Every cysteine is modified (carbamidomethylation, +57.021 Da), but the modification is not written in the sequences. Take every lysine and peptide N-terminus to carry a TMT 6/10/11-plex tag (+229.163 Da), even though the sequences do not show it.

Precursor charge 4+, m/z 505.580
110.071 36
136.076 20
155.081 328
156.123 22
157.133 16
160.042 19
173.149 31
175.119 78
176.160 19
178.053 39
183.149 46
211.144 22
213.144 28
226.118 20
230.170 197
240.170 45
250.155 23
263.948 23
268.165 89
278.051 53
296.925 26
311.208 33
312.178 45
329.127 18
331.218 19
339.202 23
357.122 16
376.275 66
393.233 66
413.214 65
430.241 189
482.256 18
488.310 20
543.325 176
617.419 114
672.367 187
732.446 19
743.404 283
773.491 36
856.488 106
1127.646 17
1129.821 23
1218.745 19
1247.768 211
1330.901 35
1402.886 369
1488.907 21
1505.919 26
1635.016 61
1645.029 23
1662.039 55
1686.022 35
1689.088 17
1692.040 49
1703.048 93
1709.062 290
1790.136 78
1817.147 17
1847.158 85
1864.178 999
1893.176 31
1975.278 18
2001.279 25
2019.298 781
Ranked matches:
1. TLKKEDIQK: 90%
Modified residues: only the fixed ones
Monoisotopic mass: 2018.2911 Da
Bond coverage: 5 of 8
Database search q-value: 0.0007
Taxon: Homo sapiens
Observed mass: 2018.291 Da
Assignments: 376.275: y1 +K | 617.419: y3 +IQ | 732.446: y4 +D | 1218.745: y6 +KE | 1689.088: y8 +LK | 331.218: b1 +T | 1402.886: b6 | 2019.298: p | 230.170: cleaved tag

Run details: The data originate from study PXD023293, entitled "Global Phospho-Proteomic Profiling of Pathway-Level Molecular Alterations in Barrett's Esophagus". The analysed material came from Homo sapiens. Recorded for this sample: material: esophageal biopsy; multiplexed: Barrett's esophagus, paired adjacent normal and non-Barrett's control biopsies. Digested with trypsin. The mass spectrometer used for acquisition was Q Exactive HF-X. These are deconvoluted peaks, so an ion of higher charge, the precursor included, can appear at its 1+ m/z.